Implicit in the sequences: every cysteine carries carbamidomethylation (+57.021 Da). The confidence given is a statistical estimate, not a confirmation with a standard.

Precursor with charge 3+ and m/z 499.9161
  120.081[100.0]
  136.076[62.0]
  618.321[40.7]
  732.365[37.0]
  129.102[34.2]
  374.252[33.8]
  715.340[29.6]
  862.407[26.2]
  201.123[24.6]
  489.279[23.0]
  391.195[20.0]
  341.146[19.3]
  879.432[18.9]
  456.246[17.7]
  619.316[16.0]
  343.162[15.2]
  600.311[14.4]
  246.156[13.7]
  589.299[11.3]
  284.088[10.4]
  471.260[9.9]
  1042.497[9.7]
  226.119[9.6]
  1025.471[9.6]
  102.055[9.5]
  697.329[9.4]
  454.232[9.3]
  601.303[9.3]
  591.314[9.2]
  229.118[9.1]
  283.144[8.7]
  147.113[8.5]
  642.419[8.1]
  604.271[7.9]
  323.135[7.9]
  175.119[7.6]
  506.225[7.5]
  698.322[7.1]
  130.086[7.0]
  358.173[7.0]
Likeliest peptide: no confident match
Precursor neutral mass: 1496.726 Da

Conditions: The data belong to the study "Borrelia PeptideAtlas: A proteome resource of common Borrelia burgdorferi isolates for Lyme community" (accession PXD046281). Sample organism: Borreliella burgdorferi. Experimental condition: run type: fraction series; strain: B31-5A4; extract: total proteome, high pH reversed-phase fractionation; fraction: fraction 9.